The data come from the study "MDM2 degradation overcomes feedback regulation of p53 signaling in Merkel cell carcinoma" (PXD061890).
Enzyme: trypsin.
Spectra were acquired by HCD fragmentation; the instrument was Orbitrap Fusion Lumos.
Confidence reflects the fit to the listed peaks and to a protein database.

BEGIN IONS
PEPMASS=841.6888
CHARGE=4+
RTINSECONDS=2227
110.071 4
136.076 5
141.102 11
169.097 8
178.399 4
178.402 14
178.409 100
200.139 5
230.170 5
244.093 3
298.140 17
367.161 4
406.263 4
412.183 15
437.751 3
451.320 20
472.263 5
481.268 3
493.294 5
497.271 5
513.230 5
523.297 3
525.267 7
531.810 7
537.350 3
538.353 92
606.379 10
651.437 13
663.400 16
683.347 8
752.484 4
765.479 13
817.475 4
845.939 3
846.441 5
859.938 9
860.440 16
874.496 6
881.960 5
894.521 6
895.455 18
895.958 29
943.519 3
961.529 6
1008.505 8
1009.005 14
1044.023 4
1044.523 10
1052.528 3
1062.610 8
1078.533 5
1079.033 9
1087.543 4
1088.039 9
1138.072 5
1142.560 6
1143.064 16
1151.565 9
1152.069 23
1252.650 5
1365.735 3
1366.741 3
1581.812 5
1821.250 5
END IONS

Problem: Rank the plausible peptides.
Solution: [TMTpro]-TSLGPGGSYQISEHAPEASQPAENISK[TMTpro], confident

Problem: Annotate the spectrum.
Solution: 538.353 y2, 895.958 b15^2 iso1, 1152.069 b20^2 iso1, 451.320 y1, 895.455 b15^2, 298.140 int APE, 860.440 b14^2 iso1, 663.400 b4, 1143.064 b20-NH3^2, 412.183 int PAEN, 1009.005 b17^2 iso1, 651.437 y3, 765.479 y4, 141.102 int AP-CO, 606.379 b3, 859.938 b14^2, 1151.565 b20^2, 1079.033 b19-NH3^2, 1008.505 b17^2, 1062.610 y7, 169.097 int AP, 531.810 y7^2, 525.267 int PAENI, 1142.560 b20-H2O^2, 894.521 y5, 961.529 b8, 874.496 b7, 1078.533 b19-H2O^2, 493.294 b2, 1581.812 b13, 1252.650 b10, 136.076 Y immonium, 513.230 int PEASQ, 817.475 b6, 110.071 H immonium, 406.263 b1, 1044.023 b18^2, 1087.543 b19^2, 523.297 y7-NH3^2, 943.519 b8-H2O, 1366.741 b11 iso1, 1365.735 b11, 244.093 int EN

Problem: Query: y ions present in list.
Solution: y1, y2, y3, y4, y5 and y7.

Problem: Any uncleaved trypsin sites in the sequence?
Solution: Zero missed sites.